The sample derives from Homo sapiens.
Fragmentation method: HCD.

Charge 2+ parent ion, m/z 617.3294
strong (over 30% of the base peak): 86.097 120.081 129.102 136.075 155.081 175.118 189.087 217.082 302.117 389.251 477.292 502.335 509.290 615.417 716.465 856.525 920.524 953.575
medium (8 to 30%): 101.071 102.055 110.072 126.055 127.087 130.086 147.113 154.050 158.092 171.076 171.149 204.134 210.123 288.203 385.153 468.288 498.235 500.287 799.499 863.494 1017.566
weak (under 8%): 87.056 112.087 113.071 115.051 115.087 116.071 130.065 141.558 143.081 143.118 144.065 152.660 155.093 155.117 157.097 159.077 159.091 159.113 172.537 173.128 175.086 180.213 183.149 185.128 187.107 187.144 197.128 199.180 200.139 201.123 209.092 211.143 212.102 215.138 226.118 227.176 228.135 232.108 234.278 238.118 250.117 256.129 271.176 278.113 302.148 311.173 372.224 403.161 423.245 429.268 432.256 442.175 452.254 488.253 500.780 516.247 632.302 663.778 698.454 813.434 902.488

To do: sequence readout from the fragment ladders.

The precursor ion (m/z 617.3294, charge 2+) has a neutral mass of 1232.644 Da.

We read the y series from the C-terminus, starting from water plus a proton (19.018):
y1 175.118: +156.100 = R
y2 288.203: +113.085 = L/I
y3 389.251: +101.048 = T
y4 502.335: +113.084 = L/I
y5 615.417: +113.082 = L/I
y6 716.465: +101.048 = T
y7 863.494: +147.029 = M(+15.99)
y8 920.524: +57.030 = G
y9 1017.566: +97.042 = P
Remaining mass between the last y ion and MH+: 216.09 = a gap (could be D + T, or E + S, in either order)

Reading, N- to C-terminus: [gap 216.09]PGM[Oxidation]TLLTLR (unresolved stretches are given as masses). L = Leu or Ile.

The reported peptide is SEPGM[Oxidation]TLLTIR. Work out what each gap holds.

216.09 = SE (calculated 216.075)
Peptide mass: 1232.643 Da (calculated).

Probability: 99%
Fragment ions: 86.097 is imm L/I | 102.055 is imm E | 112.087 is imm R-NH3 | 127.087 is PG-CO internal | 155.081 is PG internal | 158.092 is y1-NH3 | 175.118 is y1 | 187.144 is TL-CO internal | 189.087 is a2 | 197.128 is TL-H2O internal | 199.180 is LL-CO internal | 215.138 is TL internal | 217.082 is b2 | 227.176 is LL internal | 271.176 is y2-NH3 | 288.203 is y2 | 302.117 is PGM[Oxidation] internal | 372.224 is y3-NH3 | 389.251 is y3 | 403.161 is PGM[Oxidation]T internal | 423.245 is y7-H2O++ | 429.268 is TLLT internal | 432.256 is y7++ | 452.254 is y8-NH3++ | 477.292 is y9-CH4SO++ | 500.287 is y9-H2O++ | 500.780 is y9-NH3++ | 502.335 is y4 | 509.290 is y9++ | 516.247 is PGM[Oxidation]TL internal | 615.417 is y5 | 698.454 is y6-H2O | 716.465 is y6 | 799.499 is y7-CH4SO | 856.525 is y8-CH4SO | 863.494 is y7 | 920.524 is y8 | 953.575 is y9-CH4SO | 1017.566 is y9